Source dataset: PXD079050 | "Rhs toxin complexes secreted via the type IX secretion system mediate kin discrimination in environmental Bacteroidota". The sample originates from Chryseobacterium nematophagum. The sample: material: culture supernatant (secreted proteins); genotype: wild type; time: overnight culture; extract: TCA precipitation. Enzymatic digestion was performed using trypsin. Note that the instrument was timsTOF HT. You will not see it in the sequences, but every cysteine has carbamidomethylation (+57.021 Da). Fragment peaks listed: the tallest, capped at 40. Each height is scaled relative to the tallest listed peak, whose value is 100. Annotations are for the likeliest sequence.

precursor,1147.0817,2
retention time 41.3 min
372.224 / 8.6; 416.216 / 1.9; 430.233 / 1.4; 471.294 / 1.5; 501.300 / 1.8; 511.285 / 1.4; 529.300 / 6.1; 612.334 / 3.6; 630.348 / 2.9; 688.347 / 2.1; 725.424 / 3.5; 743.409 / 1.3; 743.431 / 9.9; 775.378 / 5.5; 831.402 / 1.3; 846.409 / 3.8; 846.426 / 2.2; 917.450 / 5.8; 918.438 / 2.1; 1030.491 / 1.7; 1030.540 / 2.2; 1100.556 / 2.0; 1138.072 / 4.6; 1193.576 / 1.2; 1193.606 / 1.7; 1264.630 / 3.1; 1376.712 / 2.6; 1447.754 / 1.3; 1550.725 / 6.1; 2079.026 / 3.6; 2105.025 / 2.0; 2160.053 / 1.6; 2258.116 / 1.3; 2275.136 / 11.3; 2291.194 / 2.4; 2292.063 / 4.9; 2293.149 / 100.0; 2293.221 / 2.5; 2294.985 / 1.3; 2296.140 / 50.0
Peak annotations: 372.22 -> y3+; 471.29 -> y4+; 688.35 -> y6+; 775.38 -> y7+; 846.41 -> y8+; 917.45 -> y9+; 1030.54 -> y10+; 1193.61 -> y11+; 1264.63 -> y12+; 1550.73 -> y15+; 2079.03 -> y20+; 430.23 -> b4+; 529.30 -> b5+; 630.35 -> b6+; 743.43 -> b7+; 1100.56 -> b11+; 1376.71 -> b13+; 1447.75 -> b14+; 511.29 -> b5-H2O+; 612.33 -> b6-H2O+; 725.42 -> b7-H2O+; 1138.07 -> parent-H2O++; 2293.15 -> parent+; 416.22 -> internal TSQV
Call: ITSQVTLN(deam)GNAYIAASGCVPQK (prob. 80%); or ITSQVTLNGN(deam)AYIAASGCVPQK (prob. 15%)
The site of the modification is ambiguous.